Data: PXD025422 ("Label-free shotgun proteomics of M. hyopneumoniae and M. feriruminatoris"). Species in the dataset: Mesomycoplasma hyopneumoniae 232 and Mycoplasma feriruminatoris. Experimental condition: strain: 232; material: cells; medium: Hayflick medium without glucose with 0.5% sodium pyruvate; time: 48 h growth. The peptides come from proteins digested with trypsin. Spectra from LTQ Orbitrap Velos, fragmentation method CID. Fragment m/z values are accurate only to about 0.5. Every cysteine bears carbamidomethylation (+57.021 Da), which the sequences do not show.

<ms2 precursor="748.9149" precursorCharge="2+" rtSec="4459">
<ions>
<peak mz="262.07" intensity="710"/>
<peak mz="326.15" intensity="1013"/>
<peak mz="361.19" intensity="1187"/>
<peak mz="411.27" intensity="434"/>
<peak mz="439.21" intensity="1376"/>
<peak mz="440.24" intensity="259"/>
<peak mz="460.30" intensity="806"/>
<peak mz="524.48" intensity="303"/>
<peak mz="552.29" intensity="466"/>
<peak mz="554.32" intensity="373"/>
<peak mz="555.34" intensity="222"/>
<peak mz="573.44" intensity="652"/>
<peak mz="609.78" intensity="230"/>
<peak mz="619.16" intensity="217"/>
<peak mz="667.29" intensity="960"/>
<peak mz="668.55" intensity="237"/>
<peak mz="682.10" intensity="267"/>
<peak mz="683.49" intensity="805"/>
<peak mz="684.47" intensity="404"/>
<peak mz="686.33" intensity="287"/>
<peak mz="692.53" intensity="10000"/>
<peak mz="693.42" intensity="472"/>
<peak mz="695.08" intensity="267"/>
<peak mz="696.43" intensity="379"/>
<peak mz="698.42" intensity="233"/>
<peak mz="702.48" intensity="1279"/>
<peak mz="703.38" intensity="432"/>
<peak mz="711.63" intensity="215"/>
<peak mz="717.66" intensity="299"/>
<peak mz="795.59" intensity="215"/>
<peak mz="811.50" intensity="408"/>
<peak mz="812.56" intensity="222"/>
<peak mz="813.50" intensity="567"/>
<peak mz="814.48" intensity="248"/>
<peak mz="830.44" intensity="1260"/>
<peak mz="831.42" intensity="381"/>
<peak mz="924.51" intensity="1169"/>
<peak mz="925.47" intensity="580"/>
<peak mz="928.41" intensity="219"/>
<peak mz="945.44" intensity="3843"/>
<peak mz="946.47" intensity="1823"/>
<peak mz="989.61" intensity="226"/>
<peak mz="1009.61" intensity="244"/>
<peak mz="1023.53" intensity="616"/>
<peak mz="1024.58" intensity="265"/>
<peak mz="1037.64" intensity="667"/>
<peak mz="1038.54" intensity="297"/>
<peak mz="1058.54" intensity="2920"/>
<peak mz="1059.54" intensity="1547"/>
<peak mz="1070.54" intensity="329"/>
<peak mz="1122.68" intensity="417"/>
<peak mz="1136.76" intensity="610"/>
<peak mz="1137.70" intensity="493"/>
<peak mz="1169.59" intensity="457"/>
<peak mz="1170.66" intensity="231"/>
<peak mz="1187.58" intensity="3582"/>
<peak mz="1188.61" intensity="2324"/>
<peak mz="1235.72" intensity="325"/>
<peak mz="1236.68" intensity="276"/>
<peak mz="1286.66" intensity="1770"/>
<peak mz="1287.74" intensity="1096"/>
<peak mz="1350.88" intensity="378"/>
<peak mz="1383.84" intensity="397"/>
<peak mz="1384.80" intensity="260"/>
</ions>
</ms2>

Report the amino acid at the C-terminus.
Lysine (K)

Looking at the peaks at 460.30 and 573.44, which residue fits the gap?
The spacing comes out at 113.14. That corresponds to leucine or isoleucine (L/I), residue mass 113.08.

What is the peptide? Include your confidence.
- IPVEIDQELVVDK: almost certain

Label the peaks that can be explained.
y2 = 262.07, y3 = 361.19, y4 = 460.30, y5 = 573.44, y6 = 702.48, y7 = 830.44, y8 = 945.44, y9 = 1058.54, y10 = 1187.58, y11 = 1286.66, y12 = 1383.84, y12++ = 692.53, b4 = 439.21, b5 = 552.29, b6 = 667.29, b8 = 924.51, b9 = 1037.64, b11 = 1235.72, y7-NH3 = 813.50, y8-NH3 = 928.41, y10-H2O = 1169.59, y12-H2O++ = 683.49, a4 = 411.27, a5 = 524.48, a9 = 1009.61, b4 13C = 440.24, y6 13C = 703.38, y7-NH3 13C = 814.48, y7 13C = 831.42, b8 13C = 925.47, y8 13C = 946.47, b9 13C = 1038.54, y9 13C = 1059.54, y10 13C = 1188.61, b11 13C = 1236.68, y11 13C = 1287.74, y12 13C = 1384.80

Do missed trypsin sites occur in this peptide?
Missed cleavages: none.

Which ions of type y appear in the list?
y2, y3, y4, y5, y6, y7, y8, y9, y10, y11 and y12.

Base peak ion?
Ion: y12++. m/z: 692.53. Corresponds to the last 12 residues (PVEIDQELVVDK), charge 2+.